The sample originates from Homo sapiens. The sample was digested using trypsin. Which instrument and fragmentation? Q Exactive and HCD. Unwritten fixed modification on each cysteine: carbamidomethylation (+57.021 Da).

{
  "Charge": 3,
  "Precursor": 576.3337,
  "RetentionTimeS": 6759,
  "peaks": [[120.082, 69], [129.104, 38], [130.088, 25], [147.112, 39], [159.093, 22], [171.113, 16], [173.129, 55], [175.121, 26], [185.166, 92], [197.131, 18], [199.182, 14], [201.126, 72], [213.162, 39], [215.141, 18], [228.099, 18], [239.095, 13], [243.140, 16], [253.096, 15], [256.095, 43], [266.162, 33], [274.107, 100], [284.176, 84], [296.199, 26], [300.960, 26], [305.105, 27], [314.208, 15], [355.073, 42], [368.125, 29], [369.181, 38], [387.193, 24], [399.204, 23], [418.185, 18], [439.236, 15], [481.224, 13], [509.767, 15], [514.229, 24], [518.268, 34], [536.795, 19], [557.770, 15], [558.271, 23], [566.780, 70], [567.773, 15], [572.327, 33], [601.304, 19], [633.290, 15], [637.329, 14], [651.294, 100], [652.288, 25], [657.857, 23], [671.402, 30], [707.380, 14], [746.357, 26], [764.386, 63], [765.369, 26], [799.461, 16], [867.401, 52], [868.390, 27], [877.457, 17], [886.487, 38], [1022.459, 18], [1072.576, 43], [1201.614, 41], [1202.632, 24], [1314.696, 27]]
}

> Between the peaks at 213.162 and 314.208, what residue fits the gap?
The difference is 101.046, which corresponds to threonine (T), residue mass 101.048.

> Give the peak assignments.
175.121 y1, 572.327 y4, 671.402 y5, 799.461 y6, 886.487 y7, 1072.576 y8, 536.795 y8^2, 1201.614 y9, 601.304 y9^2, 1314.696 y10, 657.857 y10^2, 707.380 y11^2, 213.162 b2, 314.208 b3, 296.199 b3-18, 185.166 a2, 120.082 imm(F), 159.093 imm(W)

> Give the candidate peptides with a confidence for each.
- VLTVIEWSQVHFLR | 99%

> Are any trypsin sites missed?
Zero missed sites.

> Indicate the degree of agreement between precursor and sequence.
Error in ppm: +13.1 (calculated m/z 576.3262).

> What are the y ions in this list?
y1, y4, y5, y6, y7, y8, y9, y10 and y11.

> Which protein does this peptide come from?
Lysosome membrane protein 2 (SCARB2, Q14108), residues 140 to 153.